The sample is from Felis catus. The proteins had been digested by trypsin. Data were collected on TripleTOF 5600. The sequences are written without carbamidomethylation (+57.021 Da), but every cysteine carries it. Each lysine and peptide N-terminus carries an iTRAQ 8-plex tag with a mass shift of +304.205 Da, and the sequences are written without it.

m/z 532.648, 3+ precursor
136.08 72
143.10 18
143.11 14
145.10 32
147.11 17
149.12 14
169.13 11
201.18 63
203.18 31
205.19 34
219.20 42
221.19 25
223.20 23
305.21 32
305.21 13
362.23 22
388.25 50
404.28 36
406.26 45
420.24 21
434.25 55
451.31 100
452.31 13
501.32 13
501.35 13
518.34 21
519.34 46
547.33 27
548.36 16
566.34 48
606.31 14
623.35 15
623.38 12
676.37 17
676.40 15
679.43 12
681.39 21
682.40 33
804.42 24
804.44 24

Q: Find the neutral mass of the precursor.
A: 1594.922 Da, which is the difference m/z − 1.00728 multiplied by 3.

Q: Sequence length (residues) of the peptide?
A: A total of 8 residues.

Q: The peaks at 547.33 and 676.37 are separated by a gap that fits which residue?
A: The gap equals 129.04 and corresponds to glutamate (E), which has a residue mass of 129.04.

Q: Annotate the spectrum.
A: 451.31 y1, 566.34 y2, 679.43 y3, 434.25 b1, 547.33 b2, 676.37 b3, 804.42 b4, 388.25 y4-NH3^2+, 406.26 a1, 519.34 a2, 305.21 tag ion

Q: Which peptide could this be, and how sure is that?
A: ELEQLIDK
Est. probability: 99%